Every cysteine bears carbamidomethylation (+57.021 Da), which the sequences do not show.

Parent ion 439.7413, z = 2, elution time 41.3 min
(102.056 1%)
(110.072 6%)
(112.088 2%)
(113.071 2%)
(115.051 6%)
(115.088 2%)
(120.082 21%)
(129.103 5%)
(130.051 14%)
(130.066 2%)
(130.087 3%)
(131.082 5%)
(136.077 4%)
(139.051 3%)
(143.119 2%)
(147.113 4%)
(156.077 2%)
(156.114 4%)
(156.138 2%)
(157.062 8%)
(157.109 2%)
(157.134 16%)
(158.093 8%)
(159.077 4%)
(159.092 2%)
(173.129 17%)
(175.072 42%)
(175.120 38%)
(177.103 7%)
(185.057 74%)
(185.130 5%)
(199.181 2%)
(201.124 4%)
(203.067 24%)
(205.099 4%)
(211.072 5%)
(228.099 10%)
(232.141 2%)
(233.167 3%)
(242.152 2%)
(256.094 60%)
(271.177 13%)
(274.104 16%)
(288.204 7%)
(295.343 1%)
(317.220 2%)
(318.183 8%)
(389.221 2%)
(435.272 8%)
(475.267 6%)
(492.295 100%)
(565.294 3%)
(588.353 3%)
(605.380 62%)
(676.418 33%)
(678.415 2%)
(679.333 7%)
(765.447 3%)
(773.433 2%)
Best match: TGDLGFIR
Chance of being right: 0.99
Molecular formula: C39H63N11O12; Precursor mass error: +2.6 ppm; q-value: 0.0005; Residues the ladder does not order: none
Fragment ions: 112.088 R-NH3 immonium, 120.082 F immonium, 131.082 a2, 157.109 y1-H2O, 158.093 y1-NH3, 159.077 b2, 175.120 y1, 177.103 int GF-CO, 205.099 int GF, 256.094 b3-H2O, 271.177 y2-NH3, 274.104 b3, 288.204 y2, 318.183 int LGF, 389.221 y7++, 435.272 y3, 475.267 y4-NH3, 492.295 y4, 588.353 y5-NH3, 605.380 y5

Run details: Protease for the digest: trypsin. Note that the data were acquired on Q Exactive HF with HCD fragmentation.